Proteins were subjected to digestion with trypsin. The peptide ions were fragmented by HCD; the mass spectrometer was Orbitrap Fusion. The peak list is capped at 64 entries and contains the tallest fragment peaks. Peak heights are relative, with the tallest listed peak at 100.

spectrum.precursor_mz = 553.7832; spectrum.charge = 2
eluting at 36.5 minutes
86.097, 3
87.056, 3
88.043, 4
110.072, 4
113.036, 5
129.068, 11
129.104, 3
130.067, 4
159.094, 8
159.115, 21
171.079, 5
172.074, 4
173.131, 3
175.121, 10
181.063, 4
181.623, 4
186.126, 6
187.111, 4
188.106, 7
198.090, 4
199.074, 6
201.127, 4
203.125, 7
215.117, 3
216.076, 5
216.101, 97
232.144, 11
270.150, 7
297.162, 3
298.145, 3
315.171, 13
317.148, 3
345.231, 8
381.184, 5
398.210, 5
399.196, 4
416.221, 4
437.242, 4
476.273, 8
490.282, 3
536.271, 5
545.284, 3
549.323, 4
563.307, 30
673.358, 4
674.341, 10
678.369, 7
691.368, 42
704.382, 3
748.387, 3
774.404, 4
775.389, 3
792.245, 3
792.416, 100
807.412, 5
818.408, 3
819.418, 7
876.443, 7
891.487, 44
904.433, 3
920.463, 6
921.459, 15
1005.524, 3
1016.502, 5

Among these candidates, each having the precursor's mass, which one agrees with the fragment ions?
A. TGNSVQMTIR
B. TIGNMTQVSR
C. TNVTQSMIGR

Option C.

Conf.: firm
Ion assignments:
  86.097 L/I immonium
  87.056 N immonium
  173.131 VT-CO internal
  175.121 y1+
  188.106 a2+
  198.090 b2-H2O+
  199.074 b2-NH3+
  201.127 VT internal
  215.117 y2-NH3+
  216.101 b2+
  232.144 y2+
  297.162 b3-H2O+
  298.145 b3-NH3+
  315.171 b3+
  317.148 TQS internal
  345.231 y3+
  398.210 b4-H2O+
  399.196 b4-NH3+
  416.221 b4+
  437.242 y8-H2O++
  476.273 y4+
  545.284 precursor-NH3++
  563.307 y5+
  673.358 y6-H2O+
  674.341 y6-NH3+
  691.368 y6+
  774.404 y7-H2O+
  775.389 y7-NH3+
  792.416 y7+
  891.487 y8+
  1005.524 y9+
Likely co-fragmented peptide: SVNEEQFVR/2 at m/z 554.27, with b2+ 187.111, y4+ 549.323, y5+ 678.369, y6+ 807.412, y7+ 921.459